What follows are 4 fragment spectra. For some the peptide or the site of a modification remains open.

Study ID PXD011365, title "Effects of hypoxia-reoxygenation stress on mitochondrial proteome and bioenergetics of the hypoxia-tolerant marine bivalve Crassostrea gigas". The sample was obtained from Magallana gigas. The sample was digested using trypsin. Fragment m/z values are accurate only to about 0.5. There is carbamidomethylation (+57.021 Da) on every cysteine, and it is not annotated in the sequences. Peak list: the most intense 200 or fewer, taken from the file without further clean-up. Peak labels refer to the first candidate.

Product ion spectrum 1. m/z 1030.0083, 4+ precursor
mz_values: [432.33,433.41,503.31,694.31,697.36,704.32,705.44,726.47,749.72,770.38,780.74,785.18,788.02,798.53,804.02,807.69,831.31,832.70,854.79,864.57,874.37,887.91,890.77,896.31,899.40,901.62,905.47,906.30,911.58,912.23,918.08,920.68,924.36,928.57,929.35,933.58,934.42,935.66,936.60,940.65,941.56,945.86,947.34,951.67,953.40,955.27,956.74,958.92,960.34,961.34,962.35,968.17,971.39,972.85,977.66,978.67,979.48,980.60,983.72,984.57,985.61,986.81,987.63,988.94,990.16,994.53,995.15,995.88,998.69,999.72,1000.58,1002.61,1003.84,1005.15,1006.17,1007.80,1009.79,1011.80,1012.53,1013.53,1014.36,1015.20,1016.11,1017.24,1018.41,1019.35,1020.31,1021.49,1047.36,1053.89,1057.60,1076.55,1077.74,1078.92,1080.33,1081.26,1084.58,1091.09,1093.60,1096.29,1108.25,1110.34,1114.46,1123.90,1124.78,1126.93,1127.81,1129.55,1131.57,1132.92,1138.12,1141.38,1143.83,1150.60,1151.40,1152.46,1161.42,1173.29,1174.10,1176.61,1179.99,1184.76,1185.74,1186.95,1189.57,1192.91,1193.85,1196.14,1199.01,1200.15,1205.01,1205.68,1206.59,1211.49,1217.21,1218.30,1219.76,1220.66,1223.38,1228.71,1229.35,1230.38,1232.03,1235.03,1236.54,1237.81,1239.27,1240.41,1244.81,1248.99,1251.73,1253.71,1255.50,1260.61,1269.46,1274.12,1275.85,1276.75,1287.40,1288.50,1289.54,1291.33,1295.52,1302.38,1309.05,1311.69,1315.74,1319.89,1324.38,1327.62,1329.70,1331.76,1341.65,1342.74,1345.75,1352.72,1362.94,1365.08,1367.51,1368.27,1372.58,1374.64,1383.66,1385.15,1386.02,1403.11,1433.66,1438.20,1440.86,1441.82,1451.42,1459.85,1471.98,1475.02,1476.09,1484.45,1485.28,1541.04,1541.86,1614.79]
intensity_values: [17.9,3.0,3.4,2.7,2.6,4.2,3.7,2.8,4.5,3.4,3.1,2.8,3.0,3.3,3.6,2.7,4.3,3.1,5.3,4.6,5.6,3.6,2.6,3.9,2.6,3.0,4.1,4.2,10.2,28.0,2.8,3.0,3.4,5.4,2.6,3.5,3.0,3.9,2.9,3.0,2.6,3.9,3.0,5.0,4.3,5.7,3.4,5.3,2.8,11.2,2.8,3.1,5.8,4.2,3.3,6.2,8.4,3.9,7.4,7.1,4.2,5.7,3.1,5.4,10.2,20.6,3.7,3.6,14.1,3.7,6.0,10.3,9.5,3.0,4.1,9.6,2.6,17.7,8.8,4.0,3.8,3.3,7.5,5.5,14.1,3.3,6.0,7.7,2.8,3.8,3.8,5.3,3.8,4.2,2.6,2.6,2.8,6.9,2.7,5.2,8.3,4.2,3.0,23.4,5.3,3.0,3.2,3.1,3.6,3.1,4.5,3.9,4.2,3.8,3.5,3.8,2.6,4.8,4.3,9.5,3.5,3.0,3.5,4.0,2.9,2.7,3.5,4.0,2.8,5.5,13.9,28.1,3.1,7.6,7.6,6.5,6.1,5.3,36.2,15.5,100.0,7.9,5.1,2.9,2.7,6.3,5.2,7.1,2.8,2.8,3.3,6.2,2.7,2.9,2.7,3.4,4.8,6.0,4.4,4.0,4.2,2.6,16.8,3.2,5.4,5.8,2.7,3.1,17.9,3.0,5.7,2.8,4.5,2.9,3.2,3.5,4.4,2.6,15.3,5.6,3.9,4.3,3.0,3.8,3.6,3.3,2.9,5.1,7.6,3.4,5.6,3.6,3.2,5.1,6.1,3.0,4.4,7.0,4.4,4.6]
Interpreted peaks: 432.33 -> y4; 433.41 -> y4 13C; 503.31 -> y5; 912.23 -> b24^3; 979.48 -> y9; 980.60 -> y9 13C; 990.16 -> b26^3; 1018.41 -> y10-H2O; 1019.35 -> y10-H2O 13C; 1108.25 -> y20^2; 1123.90 -> b20^2; 1176.61 -> b31^3; 1205.01 -> b21^2; 1223.38 -> b33-NH3^3 or b33-H2O^3; 1228.71 -> y22^2; 1236.54 -> y12; 1367.51 -> b24^2; 1383.66 -> y13
Candidate: KLVNEAGYLEVNNDTLQSTRYPNIFSIGDCNSAPTSK isolated at M+1
Match confidence: probable
Close rivals: none in contention

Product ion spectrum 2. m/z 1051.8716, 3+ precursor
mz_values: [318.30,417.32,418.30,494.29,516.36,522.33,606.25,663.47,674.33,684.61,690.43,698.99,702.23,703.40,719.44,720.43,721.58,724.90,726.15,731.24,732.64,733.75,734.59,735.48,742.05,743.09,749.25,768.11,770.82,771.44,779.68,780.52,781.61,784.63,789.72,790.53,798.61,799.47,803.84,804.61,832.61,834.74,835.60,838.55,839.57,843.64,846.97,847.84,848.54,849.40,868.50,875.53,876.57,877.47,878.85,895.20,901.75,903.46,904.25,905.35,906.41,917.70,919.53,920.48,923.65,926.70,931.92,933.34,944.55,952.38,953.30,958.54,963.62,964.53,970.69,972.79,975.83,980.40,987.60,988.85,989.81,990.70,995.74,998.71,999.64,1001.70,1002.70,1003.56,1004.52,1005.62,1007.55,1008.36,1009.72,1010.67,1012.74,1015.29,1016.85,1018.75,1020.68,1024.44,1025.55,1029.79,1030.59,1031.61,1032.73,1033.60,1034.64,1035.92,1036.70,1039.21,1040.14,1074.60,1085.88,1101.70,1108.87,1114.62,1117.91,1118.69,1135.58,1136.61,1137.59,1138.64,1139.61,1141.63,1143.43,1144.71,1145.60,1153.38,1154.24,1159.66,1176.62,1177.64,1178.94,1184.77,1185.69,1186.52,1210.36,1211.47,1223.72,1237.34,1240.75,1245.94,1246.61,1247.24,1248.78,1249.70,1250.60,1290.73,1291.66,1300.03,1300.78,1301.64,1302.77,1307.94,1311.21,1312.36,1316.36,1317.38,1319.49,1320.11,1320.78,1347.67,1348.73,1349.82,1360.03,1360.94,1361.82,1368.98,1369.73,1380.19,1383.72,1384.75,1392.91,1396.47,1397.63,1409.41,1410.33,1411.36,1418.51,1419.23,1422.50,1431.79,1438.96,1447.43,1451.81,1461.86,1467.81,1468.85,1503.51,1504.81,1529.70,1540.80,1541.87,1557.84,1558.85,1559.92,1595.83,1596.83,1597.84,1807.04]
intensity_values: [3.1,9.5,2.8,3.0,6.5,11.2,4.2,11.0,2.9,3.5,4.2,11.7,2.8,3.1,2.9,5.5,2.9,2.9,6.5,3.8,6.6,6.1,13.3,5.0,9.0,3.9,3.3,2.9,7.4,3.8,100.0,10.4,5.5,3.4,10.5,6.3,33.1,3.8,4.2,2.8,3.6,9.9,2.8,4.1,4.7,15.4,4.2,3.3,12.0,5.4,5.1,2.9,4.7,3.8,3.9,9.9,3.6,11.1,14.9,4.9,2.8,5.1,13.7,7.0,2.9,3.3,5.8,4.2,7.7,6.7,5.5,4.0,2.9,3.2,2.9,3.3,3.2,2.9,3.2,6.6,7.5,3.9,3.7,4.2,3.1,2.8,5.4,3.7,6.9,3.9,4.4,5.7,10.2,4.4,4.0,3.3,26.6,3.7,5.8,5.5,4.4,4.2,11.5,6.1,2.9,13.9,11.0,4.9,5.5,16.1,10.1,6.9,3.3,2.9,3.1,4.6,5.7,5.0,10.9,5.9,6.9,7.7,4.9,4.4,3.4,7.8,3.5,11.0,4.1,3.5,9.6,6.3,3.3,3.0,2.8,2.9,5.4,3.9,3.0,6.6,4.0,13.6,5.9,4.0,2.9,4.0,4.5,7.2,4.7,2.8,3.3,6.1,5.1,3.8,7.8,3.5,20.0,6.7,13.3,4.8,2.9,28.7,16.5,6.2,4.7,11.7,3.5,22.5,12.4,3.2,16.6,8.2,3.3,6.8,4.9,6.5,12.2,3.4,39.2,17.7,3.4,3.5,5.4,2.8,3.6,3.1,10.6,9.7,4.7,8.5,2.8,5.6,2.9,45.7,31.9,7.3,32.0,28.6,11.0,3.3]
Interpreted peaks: 318.30 -> y3; 417.32 -> y4; 418.30 -> y4 13C; 516.36 -> y5; 522.33 -> b5; 663.47 -> y6; 698.99 -> b13^2; 720.43 -> b7; 721.58 -> b7 13C; 734.59 -> b14^2 or y7; 779.68 -> y15^2; 798.61 -> b15^2; 843.64 -> y16^2; 848.54 -> y8; 849.40 -> y8 13C; 903.46 -> b17^2; 919.53 -> y9; 920.48 -> y9 13C; 1004.52 -> b10; 1005.62 -> b10 13C; 1009.72 -> y19^2; 1030.59 -> y10-NH3; 1031.61 -> y10-NH3 13C; 1135.58 -> b11; 1136.61 -> b11 13C; 1153.38 -> b22^2; 1176.62 -> y11; 1177.64 -> y11 13C; 1245.94 -> b24^2; 1249.70 -> b12; 1290.73 -> y12; 1291.66 -> y12 13C; 1316.36 -> y25^2; 1319.49 -> b25^2; 1347.67 -> y13; 1348.73 -> y13 13C; 1368.98 -> b26^2; 1418.51 -> b27^2; 1467.81 -> b14; 1468.85 -> b14 13C; 1557.84 -> y15; 1558.85 -> y15 13C; 1595.83 -> b15; 1596.83 -> b15 13C
Candidate: LASHIPTGQVMNFAQPIGNEQANAFVVGNK isolated at M+1
Match confidence: probable
Close rivals: none in contention

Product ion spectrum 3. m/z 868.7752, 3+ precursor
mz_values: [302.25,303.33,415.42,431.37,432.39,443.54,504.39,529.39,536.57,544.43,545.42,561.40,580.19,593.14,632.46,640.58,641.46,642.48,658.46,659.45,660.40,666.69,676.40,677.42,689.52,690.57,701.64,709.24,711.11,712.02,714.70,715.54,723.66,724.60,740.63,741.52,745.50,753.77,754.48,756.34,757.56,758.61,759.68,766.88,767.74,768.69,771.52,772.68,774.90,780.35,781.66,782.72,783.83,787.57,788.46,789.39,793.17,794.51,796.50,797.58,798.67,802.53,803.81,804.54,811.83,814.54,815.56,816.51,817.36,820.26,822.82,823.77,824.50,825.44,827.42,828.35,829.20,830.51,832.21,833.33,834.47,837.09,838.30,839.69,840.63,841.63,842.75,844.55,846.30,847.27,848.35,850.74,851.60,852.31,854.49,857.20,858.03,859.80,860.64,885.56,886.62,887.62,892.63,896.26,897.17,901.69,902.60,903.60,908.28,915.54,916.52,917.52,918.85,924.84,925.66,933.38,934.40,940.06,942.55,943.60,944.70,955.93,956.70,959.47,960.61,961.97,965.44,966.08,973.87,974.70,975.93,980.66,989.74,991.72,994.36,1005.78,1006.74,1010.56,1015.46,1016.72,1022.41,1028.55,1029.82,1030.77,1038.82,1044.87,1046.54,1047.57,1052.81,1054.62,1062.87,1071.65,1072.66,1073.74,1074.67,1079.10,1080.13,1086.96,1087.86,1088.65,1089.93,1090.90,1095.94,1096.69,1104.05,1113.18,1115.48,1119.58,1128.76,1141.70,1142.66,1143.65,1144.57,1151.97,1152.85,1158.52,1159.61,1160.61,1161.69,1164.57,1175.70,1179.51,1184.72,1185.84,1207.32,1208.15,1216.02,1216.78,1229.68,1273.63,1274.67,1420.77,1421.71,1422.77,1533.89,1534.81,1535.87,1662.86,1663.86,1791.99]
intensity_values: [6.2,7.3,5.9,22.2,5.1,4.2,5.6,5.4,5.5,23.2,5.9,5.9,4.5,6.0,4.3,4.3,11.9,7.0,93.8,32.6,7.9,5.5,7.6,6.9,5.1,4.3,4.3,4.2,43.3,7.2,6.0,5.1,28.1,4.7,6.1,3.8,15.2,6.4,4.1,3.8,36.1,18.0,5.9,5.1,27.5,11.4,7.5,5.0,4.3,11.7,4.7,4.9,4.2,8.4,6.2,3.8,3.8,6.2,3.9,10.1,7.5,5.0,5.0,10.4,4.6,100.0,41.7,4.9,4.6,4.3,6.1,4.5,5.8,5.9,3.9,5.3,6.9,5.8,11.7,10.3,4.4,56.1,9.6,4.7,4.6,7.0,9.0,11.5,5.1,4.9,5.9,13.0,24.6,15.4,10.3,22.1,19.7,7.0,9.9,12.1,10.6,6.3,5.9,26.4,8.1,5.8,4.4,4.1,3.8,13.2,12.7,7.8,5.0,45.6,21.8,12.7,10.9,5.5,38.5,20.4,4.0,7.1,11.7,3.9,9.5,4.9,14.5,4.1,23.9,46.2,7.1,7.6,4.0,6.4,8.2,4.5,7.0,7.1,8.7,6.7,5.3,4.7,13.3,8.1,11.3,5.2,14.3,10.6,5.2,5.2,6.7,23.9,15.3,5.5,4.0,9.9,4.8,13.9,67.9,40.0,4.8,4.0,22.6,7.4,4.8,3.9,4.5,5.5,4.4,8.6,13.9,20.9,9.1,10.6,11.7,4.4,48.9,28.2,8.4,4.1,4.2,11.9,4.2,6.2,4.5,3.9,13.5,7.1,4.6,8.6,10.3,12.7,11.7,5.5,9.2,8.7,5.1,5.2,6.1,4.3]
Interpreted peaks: 302.25 -> b3; 303.33 -> y2; 431.37 -> y3; 432.39 -> y3 13C; 529.39 -> b5; 544.43 -> y4; 545.42 -> y4 13C; 641.46 -> y5-NH3; 658.46 -> y5; 659.45 -> y5 13C; 676.40 -> b6; 711.11 -> b12^2; 723.66 -> y13^2; 757.56 -> y6; 758.61 -> y6 13C; 767.74 -> b13^2; 780.35 -> y14^2; 796.50 -> y7-H2O; 804.54 -> b7; 814.54 -> y7; 815.56 -> y7 13C; 832.21 -> b14^2; 851.60 -> b15-H2O^2; 860.64 -> b15^2; 885.56 -> y8; 896.26 -> b16^2; 915.54 -> b17-H2O^2 or b8-H2O; 924.84 -> b17^2; 933.38 -> b8; 942.55 -> y9; 943.60 -> y9 13C; 1028.55 -> b9-H2O; 1029.82 -> y18-H2O^2; 1038.82 -> y18^2; 1046.54 -> b9; 1047.57 -> b9 13C; 1054.62 -> y10-NH3; 1071.65 -> y10; 1072.66 -> y10 13C; 1087.86 -> b20^2; 1095.94 -> y19^2; 1141.70 -> b10-H2O; 1142.66 -> b10-NH3 or b21-H2O^2; 1151.97 -> b21^2 or y20^2; 1159.61 -> b10; 1160.61 -> b10 13C; 1184.72 -> y11; 1273.63 -> b11; 1420.77 -> b12; 1421.71 -> b12 13C; 1533.89 -> b13; 1534.81 -> b13 13C; 1662.86 -> b14; 1663.86 -> b14 13C
Candidate: N(deam)GEINFQELINFIEGAGVNLQQR
Match confidence: favoured
Close rivals: NGEIN(deam)FQELINFIEGAGVNLQQR (outside chance); NGEINFQ(deam)ELINFIEGAGVNLQQR (outside chance)
The fragments leave the site open.
Species: Magallana gigas

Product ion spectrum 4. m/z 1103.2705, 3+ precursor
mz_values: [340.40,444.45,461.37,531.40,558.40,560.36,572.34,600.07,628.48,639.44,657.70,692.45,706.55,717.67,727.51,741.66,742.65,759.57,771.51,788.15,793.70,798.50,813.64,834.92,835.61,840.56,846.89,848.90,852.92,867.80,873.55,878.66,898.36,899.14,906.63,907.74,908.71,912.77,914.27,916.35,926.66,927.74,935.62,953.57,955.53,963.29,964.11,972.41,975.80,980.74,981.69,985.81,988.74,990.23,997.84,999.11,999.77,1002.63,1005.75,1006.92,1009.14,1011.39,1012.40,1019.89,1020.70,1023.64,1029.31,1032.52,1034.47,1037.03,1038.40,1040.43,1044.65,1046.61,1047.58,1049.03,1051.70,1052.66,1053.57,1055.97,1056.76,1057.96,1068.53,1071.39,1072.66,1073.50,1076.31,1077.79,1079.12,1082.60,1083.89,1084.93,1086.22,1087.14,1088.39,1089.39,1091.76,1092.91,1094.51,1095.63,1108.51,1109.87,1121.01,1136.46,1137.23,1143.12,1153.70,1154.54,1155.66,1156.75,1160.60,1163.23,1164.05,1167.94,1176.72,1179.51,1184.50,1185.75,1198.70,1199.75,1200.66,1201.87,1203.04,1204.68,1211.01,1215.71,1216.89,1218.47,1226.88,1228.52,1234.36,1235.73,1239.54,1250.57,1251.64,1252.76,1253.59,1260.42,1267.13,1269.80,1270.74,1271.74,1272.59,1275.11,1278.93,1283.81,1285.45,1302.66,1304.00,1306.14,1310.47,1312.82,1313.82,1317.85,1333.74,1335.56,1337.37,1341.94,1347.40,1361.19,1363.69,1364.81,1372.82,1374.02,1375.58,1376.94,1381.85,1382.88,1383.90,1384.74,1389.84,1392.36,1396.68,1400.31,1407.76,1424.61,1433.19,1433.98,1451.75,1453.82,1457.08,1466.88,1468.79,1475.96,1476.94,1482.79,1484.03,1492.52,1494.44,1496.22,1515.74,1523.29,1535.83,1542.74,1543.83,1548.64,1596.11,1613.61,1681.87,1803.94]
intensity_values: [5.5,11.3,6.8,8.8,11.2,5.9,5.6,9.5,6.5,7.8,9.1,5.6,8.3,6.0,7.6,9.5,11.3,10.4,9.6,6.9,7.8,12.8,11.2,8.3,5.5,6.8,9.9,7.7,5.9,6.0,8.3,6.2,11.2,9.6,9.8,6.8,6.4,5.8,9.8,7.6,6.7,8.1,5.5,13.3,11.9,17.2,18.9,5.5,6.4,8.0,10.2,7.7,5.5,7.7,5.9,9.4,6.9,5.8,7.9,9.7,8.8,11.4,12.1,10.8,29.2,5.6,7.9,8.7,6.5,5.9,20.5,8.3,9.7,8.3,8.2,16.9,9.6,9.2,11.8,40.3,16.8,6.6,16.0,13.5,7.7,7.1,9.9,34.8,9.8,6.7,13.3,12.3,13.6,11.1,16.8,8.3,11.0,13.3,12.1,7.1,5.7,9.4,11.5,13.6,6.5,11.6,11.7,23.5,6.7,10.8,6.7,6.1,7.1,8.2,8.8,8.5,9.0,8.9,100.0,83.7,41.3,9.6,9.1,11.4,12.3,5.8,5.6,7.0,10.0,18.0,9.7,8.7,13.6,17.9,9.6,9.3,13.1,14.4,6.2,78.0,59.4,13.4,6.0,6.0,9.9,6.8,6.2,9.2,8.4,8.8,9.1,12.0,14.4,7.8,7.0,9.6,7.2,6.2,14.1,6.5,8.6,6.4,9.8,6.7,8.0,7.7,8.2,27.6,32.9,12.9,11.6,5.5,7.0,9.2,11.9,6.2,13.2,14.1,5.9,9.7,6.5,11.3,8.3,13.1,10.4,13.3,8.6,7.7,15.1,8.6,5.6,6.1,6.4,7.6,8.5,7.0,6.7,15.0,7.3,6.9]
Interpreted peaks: 444.45 -> y4; 531.40 -> y5; 558.40 -> b5; 639.44 -> b6-H2O; 759.57 -> y7; 834.92 -> b16^2; 878.66 -> b17^2; 963.29 -> y19^2; 999.77 -> b9; 1055.97 -> b21^2; 1198.70 -> y11; 1269.80 -> y12; 1270.74 -> y12 13C; 1312.82 -> b12; 1382.88 -> y13; 1383.90 -> b13; 1384.74 -> b13 13C
Candidate: NTTQLVLTQAEIAVEGSGLLAPQTIDISSPIK
Match confidence: probable
Close rivals: none in contention